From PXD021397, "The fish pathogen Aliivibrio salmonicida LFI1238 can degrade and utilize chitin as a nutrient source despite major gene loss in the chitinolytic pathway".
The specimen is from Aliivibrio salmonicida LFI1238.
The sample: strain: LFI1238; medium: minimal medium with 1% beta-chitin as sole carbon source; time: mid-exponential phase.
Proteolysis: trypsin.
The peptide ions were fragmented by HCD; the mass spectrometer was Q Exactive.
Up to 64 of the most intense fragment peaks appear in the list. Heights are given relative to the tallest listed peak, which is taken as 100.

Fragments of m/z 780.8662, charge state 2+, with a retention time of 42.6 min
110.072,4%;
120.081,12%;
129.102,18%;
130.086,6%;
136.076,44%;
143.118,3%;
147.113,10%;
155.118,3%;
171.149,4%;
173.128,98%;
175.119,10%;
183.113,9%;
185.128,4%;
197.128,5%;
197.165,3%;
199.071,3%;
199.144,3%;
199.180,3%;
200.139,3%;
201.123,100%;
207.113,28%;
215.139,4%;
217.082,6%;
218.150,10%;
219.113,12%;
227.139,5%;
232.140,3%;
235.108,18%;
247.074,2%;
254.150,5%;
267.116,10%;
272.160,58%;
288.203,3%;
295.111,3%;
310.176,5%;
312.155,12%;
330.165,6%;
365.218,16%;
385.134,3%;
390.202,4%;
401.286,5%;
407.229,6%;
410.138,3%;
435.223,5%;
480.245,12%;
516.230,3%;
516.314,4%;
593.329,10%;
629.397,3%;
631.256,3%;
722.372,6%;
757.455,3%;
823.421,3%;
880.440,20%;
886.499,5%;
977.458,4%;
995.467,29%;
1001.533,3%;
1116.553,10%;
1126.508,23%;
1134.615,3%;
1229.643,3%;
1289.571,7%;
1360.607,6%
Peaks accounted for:
147.113	y1
218.150	y2
365.218	y3
480.245	y4
593.329	y5
722.372	y6
823.421	y7
880.440	y8
995.467	y9
1126.508	y10
1289.571	y11
1360.607	y12
201.123	b2
272.160	b3
435.223	b4
129.102	y1-H2O
130.086	y1-NH3
200.139	y2-H2O
977.458	y9-H2O
183.113	b2-H2O
254.150	b3-H2O
173.128	a2
407.229	a4
185.128	internal LA
207.113	internal AY-CO
219.113	internal FA
235.108	internal AY
247.074	internal MD
267.116	internal YM-CO
295.111	internal YM
410.138	internal YMD
120.081	F immonium
136.076	Y immonium
Peptide call: SLAYMDGTELDFAK, almost certain, 99%
PTMs: none
Calculated mass: 1559.7178 Da
Explained intensity: 82%
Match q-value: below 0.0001
Protein match: Iron-binding protein IscA (iscA, B6EGX7)
Location: 68-81
Taxon: Aliivibrio salmonicida
Observed mass: 1559.718 Da